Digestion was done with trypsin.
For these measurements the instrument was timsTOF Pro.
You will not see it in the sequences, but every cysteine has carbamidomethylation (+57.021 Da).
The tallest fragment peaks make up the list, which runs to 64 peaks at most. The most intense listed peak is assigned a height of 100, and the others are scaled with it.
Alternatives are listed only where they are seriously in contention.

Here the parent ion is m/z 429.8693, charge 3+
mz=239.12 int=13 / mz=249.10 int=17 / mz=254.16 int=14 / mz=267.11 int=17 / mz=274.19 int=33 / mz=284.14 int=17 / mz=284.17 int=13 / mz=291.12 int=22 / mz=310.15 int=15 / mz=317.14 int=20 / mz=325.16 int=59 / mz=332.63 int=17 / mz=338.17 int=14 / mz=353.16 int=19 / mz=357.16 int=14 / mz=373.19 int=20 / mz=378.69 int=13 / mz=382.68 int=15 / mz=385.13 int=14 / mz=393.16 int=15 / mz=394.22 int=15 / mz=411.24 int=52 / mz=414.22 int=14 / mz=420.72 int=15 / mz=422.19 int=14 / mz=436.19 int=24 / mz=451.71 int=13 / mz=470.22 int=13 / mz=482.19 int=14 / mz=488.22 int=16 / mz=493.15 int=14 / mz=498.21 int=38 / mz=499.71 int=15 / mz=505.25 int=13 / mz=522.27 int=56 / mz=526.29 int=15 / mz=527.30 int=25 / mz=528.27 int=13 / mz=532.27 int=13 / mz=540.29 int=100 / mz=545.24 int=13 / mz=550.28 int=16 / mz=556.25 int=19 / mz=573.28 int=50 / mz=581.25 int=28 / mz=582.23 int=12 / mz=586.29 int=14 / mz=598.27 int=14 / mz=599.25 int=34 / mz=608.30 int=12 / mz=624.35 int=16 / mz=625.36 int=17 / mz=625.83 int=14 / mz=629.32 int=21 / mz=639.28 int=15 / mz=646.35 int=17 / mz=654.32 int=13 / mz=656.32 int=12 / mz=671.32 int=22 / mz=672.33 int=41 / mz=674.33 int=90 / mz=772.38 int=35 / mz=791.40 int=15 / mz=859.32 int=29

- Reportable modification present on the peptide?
  Negative.

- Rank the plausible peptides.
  {"HTNYTMEHVR": "99%"}

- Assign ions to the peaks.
  y2 +VR: 274.19
y3 +H: 411.24
y4 +E: 540.29
y5 +M: 671.32
y6 +T: 772.38
b2 +HT: 239.12
b3 +N: 353.16
y3-NH3: 394.22
y4-H2O: 522.27
b4-H2O: 498.21
b5-H2O: 599.25
b7-H2O: 859.32
a3: 325.16

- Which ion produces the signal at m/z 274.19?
  The peak at m/z 274.19 is the ion y2, which here means the last 2 residues (VR), charge 1+.

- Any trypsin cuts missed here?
  Zero missed sites.